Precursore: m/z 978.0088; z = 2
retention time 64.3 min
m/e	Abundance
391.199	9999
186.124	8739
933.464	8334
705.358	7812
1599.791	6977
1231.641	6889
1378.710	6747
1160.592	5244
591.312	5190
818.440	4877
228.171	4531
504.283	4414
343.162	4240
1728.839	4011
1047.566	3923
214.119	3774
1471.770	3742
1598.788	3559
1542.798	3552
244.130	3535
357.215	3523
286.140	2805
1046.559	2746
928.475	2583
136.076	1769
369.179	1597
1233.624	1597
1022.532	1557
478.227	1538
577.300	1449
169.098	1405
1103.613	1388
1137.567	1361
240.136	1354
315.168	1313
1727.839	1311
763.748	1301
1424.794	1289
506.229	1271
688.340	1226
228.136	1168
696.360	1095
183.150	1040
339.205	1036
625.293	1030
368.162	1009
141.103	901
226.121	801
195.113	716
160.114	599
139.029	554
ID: VKEGYFANIDINSLFD[Dehydrated]K
Match probability: 90%
Modifications: dehydration on D16
Mass error: +9.9 ppm
Explained intensity: 65%
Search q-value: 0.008
Taxon: Dictyostelium discoideum
Observed mass: 1954.003 Da
Residues whose order the peaks leave open: G4-Y5, D16-K17
Fragment matches:
Y immonium: 136.076
y2-H2O: 226.121
internal NI: 228.136
b2: 228.171
y2: 244.130
internal KEG: 315.168
b3-H2O: 339.205
internal NID: 343.162
b3: 357.215
internal GYF: 368.162
y3: 391.199
y4: 504.283
b5: 577.300
y5: 591.312
y6-NH3: 688.340
y6: 705.358
y7: 818.440
y16^2: 928.475
y8: 933.464
b9: 1022.532
y9: 1046.559
b10: 1137.567
y10: 1160.592
y11: 1231.641
b11-NH3: 1233.624
y12: 1378.710
y14: 1598.788
y15: 1727.839

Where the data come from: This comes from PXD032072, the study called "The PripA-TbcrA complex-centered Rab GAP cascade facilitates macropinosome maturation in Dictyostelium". Taxonomy: Dictyostelium discoideum. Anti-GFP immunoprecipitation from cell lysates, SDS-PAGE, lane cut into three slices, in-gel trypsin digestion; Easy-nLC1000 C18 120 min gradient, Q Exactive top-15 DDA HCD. Digestion of the proteins employed trypsin. Instrument used: Q Exactive. Fragmentation used: HCD.